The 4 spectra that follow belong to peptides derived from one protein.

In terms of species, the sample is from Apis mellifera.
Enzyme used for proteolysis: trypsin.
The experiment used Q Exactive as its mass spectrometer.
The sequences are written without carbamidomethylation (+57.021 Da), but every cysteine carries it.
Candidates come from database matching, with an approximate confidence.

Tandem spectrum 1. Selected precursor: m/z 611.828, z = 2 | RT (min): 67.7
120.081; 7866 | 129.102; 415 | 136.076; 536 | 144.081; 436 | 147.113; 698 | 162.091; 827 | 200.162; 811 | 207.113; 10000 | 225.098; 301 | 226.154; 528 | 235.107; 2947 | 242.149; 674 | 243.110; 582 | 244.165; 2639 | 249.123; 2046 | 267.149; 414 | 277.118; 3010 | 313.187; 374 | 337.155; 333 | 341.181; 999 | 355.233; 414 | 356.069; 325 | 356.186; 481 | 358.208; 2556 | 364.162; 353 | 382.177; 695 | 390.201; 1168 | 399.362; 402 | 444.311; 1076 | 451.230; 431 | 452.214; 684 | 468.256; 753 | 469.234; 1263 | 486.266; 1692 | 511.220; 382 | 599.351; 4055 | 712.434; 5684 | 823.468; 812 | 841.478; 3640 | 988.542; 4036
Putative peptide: SFFELLQNPK
Posterior probability: 0.99
Other contenders: none
Interpreted peaks: 147.113 (y1), 244.165 (y2), 358.208 (y3), 486.266 (y4), 599.351 (y5), 712.434 (y6), 841.478 (y7), 988.542 (y8), 235.107 (b2), 382.177 (b3), 511.220 (b4), 129.102 (y1-H2O), 226.154 (y2-H2O), 341.181 (y3-NH3), 468.256 (y4-H2O), 823.468 (y7-H2O), 364.162 (b3-H2O), 207.113 (a2), 242.149 (LQ internal), 243.110 (QN internal), 249.123 (FE-CO internal), 277.118 (FE internal), 355.233 (LLQ internal), 390.201 (FEL internal), 120.081 (imm(F))

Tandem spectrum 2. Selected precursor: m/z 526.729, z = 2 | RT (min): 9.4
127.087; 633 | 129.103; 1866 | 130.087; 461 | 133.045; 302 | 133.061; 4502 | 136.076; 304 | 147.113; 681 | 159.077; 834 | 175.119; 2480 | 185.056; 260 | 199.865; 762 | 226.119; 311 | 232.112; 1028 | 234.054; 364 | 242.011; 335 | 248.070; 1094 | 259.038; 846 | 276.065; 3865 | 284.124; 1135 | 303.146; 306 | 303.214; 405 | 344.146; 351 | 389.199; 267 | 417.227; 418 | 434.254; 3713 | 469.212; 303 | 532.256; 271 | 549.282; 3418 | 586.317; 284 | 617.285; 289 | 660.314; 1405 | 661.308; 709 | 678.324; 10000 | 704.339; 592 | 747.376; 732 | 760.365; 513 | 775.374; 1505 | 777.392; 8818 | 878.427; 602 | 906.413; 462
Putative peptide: DCVEDMKR
Posterior probability: 0.99
Other contenders: none
Interpreted peaks: 175.119 (y1), 303.214 (y2), 434.254 (y3), 549.282 (y4), 678.324 (y5), 777.392 (y6), 389.199 (y6^2+), 469.212 (y7^2+), 276.065 (b2), 417.227 (y3-NH3), 532.256 (y4-NH3), 660.314 (y5-H2O), 760.365 (y6-NH3), 248.070 (a2), 344.146 (VED internal), 133.045 (imm(C(cam)))

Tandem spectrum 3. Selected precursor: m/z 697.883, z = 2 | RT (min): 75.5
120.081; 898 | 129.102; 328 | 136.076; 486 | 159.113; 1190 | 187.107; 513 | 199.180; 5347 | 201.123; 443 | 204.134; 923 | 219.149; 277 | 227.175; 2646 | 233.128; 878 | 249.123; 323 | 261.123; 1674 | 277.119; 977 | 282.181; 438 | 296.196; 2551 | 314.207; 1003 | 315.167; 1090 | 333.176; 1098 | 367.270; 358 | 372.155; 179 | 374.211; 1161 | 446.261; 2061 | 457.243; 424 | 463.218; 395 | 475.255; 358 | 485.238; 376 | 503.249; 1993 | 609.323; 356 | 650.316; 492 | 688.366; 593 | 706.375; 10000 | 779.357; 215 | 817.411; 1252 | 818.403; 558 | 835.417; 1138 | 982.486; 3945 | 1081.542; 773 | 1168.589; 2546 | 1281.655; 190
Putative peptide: ILSVFEPYLEGK
Posterior probability: 0.99
Other contenders: none
Interpreted peaks: 204.134 (y2), 333.176 (y3), 446.261 (y4), 609.323 (y5), 706.375 (y6), 835.417 (y7), 982.486 (y8), 1168.589 (y10), 227.175 (b2), 314.207 (b3), 129.102 (y1-H2O), 187.107 (y2-NH3), 315.167 (y3-H2O), 688.366 (y6-H2O), 817.411 (y7-H2O), 296.196 (b3-H2O), 199.180 (a2), 201.123 (LS internal), 233.128 (PY-CO internal), 249.123 (FE-CO internal), 261.123 (PY internal), 277.119 (FE internal), 463.218 (SVFE internal), 503.249 (EPYL internal), 120.081 (imm(F)), 136.076 (imm(Y))

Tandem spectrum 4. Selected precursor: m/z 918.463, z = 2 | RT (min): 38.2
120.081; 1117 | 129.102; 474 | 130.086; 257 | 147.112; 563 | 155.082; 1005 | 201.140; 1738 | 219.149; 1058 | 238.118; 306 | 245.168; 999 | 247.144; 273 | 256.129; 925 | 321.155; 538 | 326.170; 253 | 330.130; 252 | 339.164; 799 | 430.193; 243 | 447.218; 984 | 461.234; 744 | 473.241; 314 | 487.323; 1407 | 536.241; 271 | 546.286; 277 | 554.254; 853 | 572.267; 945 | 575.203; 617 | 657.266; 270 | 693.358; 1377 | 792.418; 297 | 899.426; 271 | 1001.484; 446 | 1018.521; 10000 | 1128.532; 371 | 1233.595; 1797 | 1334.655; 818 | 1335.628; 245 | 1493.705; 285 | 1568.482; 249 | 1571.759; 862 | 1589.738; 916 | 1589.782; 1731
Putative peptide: FVPGTTSQPEVFVNGEK
Posterior probability: 0.99
Other contenders: none
Interpreted peaks: 147.112 (y1), 447.218 (y4), 546.286 (y5), 693.358 (y6), 792.418 (y7), 461.234 (y8^2+), 1018.521 (y9), 1233.595 (y11), 1334.655 (y12), 1589.782 (y15), 247.144 (b2), 129.102 (y1-H2O), 130.086 (y1-NH3), 430.193 (y4-NH3), 1001.484 (y9-NH3), 1571.759 (y15-H2O), 219.149 (a2), 155.082 (PG internal), 238.118 (PGT-H2O internal), 256.129 (PGT internal), 326.170 (PEV internal), 473.241 (PEVF internal), 572.267 (PGTTSQ internal), 120.081 (imm(F))

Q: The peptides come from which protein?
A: Vitellogenin (Vg, Q868N5).